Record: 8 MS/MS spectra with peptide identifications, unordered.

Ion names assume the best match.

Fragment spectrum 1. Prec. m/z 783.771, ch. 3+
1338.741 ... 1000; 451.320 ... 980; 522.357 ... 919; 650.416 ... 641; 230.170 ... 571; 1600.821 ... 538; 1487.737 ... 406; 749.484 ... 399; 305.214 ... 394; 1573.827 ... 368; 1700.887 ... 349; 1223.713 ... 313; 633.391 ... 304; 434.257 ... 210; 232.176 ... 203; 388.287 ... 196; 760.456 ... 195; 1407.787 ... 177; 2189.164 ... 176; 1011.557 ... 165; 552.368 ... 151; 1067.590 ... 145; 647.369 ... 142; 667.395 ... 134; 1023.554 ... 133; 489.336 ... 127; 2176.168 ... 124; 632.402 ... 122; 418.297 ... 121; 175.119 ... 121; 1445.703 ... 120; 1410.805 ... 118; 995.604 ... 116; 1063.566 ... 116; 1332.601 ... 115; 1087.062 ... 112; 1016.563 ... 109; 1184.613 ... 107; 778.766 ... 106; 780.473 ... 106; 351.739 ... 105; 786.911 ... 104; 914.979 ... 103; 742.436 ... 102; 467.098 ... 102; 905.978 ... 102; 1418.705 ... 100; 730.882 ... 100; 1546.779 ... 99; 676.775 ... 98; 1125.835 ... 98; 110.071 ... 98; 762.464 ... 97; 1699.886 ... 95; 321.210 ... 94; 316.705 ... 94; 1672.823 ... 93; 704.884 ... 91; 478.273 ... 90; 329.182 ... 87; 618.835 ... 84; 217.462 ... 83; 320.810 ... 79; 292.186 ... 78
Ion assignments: whole tag (305.214), b(1) (434.257), y(1) (451.320), y(2) (522.357), y(3)-H2O (632.402), y(3)-NH3 (633.391), y(3) (650.416), y(4) (749.484), b(3) (995.604), y(6) (1011.557), b(5) (1223.713), b(6) (1338.741), b(7) (1487.737), b(8) (1600.821), b(9) (1699.886)
Putative IDs:
#1 [+304.2071]-EK[+304.2071]EIDDC[+45.9877]LVQAK[+304.2071] (probable)
Protein's organism: Mus musculus

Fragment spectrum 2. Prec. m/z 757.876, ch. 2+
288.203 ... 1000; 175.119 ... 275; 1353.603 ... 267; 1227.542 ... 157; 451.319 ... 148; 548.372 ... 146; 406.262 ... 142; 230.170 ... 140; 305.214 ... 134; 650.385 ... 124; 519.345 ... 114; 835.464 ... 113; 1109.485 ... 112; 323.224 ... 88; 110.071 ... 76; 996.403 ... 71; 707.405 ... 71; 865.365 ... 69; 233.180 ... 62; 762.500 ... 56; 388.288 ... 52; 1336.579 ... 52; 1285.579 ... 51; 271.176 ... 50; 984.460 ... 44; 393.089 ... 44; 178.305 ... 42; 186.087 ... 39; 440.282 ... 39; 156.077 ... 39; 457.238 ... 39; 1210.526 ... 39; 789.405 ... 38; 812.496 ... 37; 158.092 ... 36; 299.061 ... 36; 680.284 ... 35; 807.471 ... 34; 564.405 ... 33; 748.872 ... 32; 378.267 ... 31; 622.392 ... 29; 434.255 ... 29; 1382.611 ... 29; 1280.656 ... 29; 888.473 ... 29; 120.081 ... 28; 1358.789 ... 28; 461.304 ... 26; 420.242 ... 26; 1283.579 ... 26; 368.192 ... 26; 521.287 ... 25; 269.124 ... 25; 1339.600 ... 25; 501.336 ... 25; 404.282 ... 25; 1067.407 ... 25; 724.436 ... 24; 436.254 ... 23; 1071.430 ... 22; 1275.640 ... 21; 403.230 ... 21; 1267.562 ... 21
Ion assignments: y(1)-NH3 (158.092), y(1) (175.119), int(GQ) (186.087), y(2)-NH3 (271.176), y(2) (288.203), whole tag (305.214), a(1) (378.267), int(C[+45.9877]QD) (393.089), y(3) (403.230), b(1) (406.262), b(2)-H2O (501.336), b(2) (519.345), a(3) (622.392), b(3) (650.385), y(5) (680.284), b(4) (707.405), precursor-H2O^2+ (748.872), a(5) (807.471), b(5) (835.464), y(7) (865.365), b(6) (984.460), y(8) (996.403), y(9) (1109.485), b(8)-NH3 (1210.526), b(8) (1227.542)
Putative IDs:
#1 [+304.2071]-TLMGQC[+45.9877]QDLR (probable)
Protein's organism: Mus musculus

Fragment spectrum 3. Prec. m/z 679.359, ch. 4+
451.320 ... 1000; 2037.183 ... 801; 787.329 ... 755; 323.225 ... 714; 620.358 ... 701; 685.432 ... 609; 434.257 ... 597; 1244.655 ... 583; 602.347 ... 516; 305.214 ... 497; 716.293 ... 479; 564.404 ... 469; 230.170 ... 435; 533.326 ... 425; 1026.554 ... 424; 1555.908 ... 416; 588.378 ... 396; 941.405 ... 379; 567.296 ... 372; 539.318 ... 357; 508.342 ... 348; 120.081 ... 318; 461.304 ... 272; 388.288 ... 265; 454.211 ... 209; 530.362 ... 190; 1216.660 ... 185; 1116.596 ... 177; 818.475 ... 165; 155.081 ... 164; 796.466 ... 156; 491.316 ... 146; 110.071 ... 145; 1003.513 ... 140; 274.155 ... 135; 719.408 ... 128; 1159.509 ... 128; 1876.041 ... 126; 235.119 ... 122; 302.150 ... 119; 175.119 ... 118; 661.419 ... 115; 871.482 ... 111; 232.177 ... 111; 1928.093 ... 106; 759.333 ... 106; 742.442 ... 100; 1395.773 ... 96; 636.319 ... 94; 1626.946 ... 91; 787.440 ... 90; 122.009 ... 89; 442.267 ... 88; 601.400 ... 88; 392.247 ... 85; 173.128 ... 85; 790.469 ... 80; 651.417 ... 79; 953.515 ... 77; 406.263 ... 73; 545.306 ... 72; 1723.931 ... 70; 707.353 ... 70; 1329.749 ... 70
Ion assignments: imm(H) (110.071), imm(F) (120.081), int(PGF) (302.150), whole tag (305.214), y(1) (451.320), b(1) (454.211), b(2) (567.296), y(2) (588.378), int(APK[+304.2071]) (601.400), y(3) (685.432), b(3) (716.293), int(PK[+304.2071]PD) (742.442), a(4) (759.333), b(4) (787.329), y(4)-H2O (796.466), int(PK[+304.2071]PDE) (871.482), b(6) (941.405), y(6) (1026.554), b(8) (1159.509), y(8) (1555.908), y(9) (1626.946), y(12) (1928.093)
Putative IDs:
#1 [+304.2071]-C[+45.9877]IC[+45.9877]APGFAPK[+304.2071]PDEPHK[+304.2071] (probable)

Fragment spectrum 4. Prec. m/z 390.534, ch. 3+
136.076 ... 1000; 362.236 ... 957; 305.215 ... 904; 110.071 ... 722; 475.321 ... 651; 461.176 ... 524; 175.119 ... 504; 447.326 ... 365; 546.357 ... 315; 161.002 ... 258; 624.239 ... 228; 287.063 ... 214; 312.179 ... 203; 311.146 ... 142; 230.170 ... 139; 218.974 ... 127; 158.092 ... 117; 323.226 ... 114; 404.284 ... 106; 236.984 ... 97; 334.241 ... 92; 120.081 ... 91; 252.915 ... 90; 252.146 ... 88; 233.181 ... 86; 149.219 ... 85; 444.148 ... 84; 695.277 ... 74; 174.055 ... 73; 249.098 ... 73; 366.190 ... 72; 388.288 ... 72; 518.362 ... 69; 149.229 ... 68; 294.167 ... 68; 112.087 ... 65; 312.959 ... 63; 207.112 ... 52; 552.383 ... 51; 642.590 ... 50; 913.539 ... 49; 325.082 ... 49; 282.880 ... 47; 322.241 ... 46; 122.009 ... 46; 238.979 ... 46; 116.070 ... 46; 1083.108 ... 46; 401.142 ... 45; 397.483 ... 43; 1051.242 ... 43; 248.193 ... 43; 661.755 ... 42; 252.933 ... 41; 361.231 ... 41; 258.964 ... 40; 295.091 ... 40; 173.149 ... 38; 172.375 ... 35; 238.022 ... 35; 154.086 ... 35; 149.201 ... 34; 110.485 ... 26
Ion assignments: imm(H) (110.071), imm(R-NH3) (112.087), imm(Y) (136.076), y(1)-NH3 (158.092), y(1) (175.119), int(C[+45.9877]H) (287.063), y(2)-H2O (294.167), whole tag (305.215), y(2) (312.179), a(1) (334.241), b(1) (362.236), y(3)-NH3 (444.148), a(2) (447.326), y(3) (461.176), b(2) (475.321), a(3) (518.362), b(3) (546.357), y(4) (624.239), y(5) (695.277)
Putative IDs:
#1 [+304.2071]-GLAYC[+45.9877]HR (probable)

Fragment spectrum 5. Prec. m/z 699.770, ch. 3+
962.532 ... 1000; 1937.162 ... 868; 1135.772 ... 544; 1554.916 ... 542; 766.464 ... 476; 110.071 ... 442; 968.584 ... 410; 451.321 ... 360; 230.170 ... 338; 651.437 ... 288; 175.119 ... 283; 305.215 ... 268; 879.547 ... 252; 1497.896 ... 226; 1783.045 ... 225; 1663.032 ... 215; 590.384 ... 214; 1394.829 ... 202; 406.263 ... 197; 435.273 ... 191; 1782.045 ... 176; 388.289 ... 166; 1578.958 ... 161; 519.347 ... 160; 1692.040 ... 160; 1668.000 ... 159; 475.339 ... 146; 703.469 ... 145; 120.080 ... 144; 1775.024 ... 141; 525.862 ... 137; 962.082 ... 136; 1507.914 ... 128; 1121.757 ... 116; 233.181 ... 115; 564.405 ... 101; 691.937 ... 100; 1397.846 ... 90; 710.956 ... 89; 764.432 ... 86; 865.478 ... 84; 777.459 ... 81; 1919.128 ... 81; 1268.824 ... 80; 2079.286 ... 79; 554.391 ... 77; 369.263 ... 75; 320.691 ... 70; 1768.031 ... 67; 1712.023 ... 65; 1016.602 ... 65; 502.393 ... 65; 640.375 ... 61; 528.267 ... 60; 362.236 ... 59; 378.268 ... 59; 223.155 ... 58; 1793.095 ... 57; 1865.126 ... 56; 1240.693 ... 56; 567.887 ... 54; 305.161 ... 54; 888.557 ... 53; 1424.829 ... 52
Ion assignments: imm(F) (120.080), y(1) (175.119), y(2)-NH3 (305.161), whole tag (305.215), a(1) (378.268), b(1) (406.263), y(3) (435.273), b(2) (519.347), int(PTSLE) (528.267), b(3) (590.384), b(4) (703.469), b(8)^2+ (710.956), y(6) (764.432), y(7) (865.478), b(11)^2+ (888.557), y(8) (962.532), b(5) (1135.772), y(9) (1394.829), y(10) (1507.914), y(11) (1578.958), b(10) (1663.032), y(12) (1692.040)
Putative IDs:
#1 [TMTpro]-TLALK[TMTpro]PTSLELFR (secure)
Theoretical neutral mass: 2096.2855 Da
Share of listed intensity explained: 38%
Protein's organism: Mus musculus

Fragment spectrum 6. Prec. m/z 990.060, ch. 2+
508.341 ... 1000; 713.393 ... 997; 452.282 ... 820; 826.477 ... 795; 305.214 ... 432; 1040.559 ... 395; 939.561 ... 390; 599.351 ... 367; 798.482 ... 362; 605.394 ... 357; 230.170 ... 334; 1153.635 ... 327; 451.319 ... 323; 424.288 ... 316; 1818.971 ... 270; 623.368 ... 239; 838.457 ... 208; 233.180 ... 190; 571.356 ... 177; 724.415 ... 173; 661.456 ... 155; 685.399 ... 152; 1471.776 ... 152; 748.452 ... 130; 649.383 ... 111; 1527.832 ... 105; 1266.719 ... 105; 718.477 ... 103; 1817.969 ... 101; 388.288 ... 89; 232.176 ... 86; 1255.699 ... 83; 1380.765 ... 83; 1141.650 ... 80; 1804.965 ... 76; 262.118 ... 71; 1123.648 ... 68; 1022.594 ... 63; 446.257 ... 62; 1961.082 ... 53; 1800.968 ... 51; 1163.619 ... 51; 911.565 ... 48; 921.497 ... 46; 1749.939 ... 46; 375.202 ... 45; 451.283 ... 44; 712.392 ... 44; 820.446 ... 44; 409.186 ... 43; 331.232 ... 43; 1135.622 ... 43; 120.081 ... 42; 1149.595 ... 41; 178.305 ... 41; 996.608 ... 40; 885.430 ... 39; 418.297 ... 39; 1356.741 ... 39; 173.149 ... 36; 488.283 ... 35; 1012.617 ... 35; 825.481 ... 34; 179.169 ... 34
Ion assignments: imm(F) (120.081), int(FN) (262.118), whole tag (305.214), int(FNI) (375.202), a(1) (424.288), y(1) (451.319), b(1) (452.282), int(FNIL) (488.283), y(2) (508.341), a(2) (571.356), b(2) (599.351), y(3) (623.368), a(3) (685.399), b(3) (713.393), y(4) (724.415), a(4) (798.482), y(5)-H2O (820.446), b(4) (826.477), y(5) (838.457), a(5) (911.565), y(6)-H2O (921.497), b(5) (939.561), b(6)-H2O (1022.594), y(7) (1040.559), b(7)-H2O (1123.648), y(8)-H2O (1135.622), b(7) (1141.650), y(8) (1153.635), b(8) (1255.699), y(9) (1266.719), b(9) (1356.741), y(10) (1380.765), b(10) (1471.776), y(11) (1527.832)
Putative IDs:
#1 [TMTpro]-FFNILTTNTDGK[TMTpro] (secure)
Theoretical neutral mass: 1978.1021 Da
Share of listed intensity explained: 76%
Protein's organism: Mus musculus

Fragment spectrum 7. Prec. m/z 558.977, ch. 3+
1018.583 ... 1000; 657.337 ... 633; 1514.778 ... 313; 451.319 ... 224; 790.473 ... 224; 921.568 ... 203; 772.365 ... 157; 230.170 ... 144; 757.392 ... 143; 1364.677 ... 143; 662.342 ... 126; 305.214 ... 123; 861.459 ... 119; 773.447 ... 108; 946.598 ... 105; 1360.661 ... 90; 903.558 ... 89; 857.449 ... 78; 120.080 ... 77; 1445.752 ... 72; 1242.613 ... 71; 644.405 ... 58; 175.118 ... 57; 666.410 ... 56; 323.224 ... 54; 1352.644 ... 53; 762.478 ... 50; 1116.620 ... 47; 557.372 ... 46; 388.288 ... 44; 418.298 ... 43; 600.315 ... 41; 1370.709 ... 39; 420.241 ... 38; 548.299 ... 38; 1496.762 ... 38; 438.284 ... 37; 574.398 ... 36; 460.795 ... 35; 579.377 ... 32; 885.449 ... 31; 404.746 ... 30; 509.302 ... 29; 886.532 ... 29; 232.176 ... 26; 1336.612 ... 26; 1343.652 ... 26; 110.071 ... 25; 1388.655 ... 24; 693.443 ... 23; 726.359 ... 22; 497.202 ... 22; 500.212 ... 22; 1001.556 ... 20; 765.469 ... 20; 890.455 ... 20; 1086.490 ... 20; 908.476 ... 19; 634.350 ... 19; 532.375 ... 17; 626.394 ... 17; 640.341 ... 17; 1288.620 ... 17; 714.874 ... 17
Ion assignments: whole tag (305.214), b(1) (418.298), y(1) (451.319), b(2)-NH3 (557.372), b(2) (574.398), y(2) (600.315), b(3)-NH3 (644.405), y(3) (657.337), a(4) (762.478), y(4) (772.365), b(4)-NH3 (773.447), b(4) (790.473), y(5) (885.449), b(5)-NH3 (886.532), b(5) (903.558), b(6)-NH3 (1001.556), b(6) (1018.583)
Putative IDs:
#1 [+304.2071]-LRSEIDGC[+45.9877]K[+304.2071] (probable)
Protein's organism: Mus musculus

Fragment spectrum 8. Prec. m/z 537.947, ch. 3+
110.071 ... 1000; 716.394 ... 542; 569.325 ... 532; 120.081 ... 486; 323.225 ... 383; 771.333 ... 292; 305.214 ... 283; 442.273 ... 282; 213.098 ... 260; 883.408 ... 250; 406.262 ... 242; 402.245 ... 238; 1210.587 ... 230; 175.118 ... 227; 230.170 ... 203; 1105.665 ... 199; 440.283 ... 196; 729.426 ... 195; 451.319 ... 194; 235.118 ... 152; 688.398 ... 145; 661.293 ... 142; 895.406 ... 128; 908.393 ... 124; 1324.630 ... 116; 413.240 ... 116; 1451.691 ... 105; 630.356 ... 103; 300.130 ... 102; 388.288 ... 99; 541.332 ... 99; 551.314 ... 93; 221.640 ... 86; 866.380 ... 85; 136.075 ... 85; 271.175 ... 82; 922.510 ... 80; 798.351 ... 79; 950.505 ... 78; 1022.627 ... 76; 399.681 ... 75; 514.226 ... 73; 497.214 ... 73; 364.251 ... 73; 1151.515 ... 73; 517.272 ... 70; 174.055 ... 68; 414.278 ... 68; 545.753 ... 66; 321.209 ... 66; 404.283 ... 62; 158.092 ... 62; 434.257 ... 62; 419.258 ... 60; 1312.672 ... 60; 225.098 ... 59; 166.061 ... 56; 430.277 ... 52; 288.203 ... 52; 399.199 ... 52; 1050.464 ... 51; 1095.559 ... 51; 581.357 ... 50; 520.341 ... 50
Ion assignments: y(1)-NH3 (158.092), y(1) (175.118), y(2)-NH3 (271.175), y(2) (288.203), whole tag (305.214), y(3) (402.245), y(4) (517.272), y(5) (630.356), y(6) (729.426), b(5)-NH3 (866.380), b(5) (883.408), y(9) (1050.464), b(7) (1095.559), y(10) (1151.515), b(8) (1210.587), b(9) (1324.630)
Putative IDs:
#1 [+304.2071]-RTC[+45.9877]GDVLDNLR (probable)
Protein's organism: Mus musculus

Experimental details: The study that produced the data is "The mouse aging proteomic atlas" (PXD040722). Origin (species): Mus musculus. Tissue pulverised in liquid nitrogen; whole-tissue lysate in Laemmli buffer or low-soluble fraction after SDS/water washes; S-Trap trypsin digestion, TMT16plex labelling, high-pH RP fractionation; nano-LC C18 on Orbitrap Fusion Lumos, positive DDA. The sample was digested using trypsin. Instrument of acquisition: Orbitrap Fusion Lumos.